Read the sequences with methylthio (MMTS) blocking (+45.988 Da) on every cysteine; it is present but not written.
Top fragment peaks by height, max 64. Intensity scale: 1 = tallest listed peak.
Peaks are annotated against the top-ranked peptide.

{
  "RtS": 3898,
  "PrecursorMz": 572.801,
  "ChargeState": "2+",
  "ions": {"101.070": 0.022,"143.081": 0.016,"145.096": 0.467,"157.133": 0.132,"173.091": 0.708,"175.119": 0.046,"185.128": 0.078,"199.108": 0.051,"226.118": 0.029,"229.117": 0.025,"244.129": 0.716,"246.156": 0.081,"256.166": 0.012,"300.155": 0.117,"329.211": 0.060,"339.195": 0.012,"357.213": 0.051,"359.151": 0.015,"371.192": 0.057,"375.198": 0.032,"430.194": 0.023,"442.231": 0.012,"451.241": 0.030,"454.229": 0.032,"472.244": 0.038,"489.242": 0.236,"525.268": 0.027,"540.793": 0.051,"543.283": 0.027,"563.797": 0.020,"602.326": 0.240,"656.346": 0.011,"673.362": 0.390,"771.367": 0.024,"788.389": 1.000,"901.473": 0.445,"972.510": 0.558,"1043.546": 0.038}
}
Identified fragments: 175.119 [y1 +R] | 246.156 [y2 +A] | 375.198 [y3 +E] | 489.242 [y4 +N] | 602.326 [y5 +I] | 673.362 [y6 +A] | 788.389 [y7 +D] | 901.473 [y8 +L] | 451.241 [y8++] | 972.510 [y9 +A] | 1043.546 [y10 +A] | 173.091 [b2 +TA] | 244.129 [b3 +A] | 357.213 [b4 +L] | 472.244 [b5 +D] | 543.283 [b6 +A] | 771.367 [y7-NH3] | 442.231 [y8-H2O++] | 226.118 [b3-H2O] | 454.229 [b5-H2O] | 525.268 [b6-H2O] | 145.096 [a2] | 563.797 [precursor-H2O++] | 143.081 [internal AA] | 157.133 [internal AL-CO] | 185.128 [internal AL] | 229.117 [internal LD] | 256.166 [internal AAL] | 300.155 [internal ALD] | 371.192 [internal AALD]
Call: TAALDAINEAR (confidence 99%)
Mods: none
Formula: C47H81N15O18
Matched intensity: 96%
Organism: Heligmosomoides polygyrus
Residues the ladder does not order: none

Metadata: Derived from Heligmosomoides polygyrus bakeri. Enzyme: trypsin. MS used: LTQ Orbitrap Elite.